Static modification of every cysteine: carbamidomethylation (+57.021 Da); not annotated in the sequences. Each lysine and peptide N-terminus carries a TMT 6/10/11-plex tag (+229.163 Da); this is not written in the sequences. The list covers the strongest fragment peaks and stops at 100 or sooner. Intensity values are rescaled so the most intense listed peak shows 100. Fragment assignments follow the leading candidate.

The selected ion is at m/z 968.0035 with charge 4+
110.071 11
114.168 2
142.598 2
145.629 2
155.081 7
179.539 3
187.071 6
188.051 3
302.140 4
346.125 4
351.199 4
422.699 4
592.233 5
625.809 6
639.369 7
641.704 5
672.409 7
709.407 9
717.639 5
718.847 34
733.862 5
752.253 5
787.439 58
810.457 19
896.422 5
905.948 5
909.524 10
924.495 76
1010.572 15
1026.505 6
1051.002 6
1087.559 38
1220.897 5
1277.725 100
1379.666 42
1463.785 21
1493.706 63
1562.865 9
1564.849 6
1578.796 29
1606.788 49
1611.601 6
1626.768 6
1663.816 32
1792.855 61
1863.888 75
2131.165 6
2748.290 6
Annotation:
m/z 709.407: y6+
m/z 810.457: y7+ +T
m/z 909.524: y8+ +V
m/z 1010.572: y9+ +T
m/z 1277.725: y12+ +PGI
m/z 639.369: y12++
m/z 1463.785: y14+ +GE
m/z 1562.865: y15+ +V
m/z 672.409: b4+
m/z 787.439: b5+ +D
m/z 924.495: b6+ +H
m/z 1087.559: b7+ +Y
m/z 625.809: b8++ +Y
m/z 1379.666: b9+ +E
m/z 718.847: b10++ +G
m/z 1493.706: b11+ +G
m/z 1606.788: b12+ +I
m/z 1663.816: b13+ +G
m/z 1792.855: b14+ +E
m/z 1863.888: b15+ +A
m/z 1578.796: a12+
m/z 155.081: int PG
m/z 187.071: int EG
m/z 110.071: H immonium
Peptide call: LTVEDHYYEGGIGEAVSSAVVGEPGITVTHLAVNR
Match probability: 0.99
Modifications: only the fixed ones
Bonds covered: 19 of 34
Measured neutral mass: 3867.985 Da
Specificity: one end was not made by the enzyme
Order not fixed by the main ion series: L1-E4, V16-V20, G22-E23, P24-I26, H30-R35

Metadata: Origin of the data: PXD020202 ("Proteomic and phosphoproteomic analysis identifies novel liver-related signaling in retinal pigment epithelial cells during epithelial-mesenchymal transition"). The sample material stems from Homo sapiens. Sample conditions: strain: hiPSC-derived retinal pigment epithelium (from IMR-90 fibroblast iPSCs); material: cells. Digestion protease: trypsin. Mass spectrometer: Q Exactive. Processing: isotope clusters collapsed and converted to charge 1; other peaks left as measured.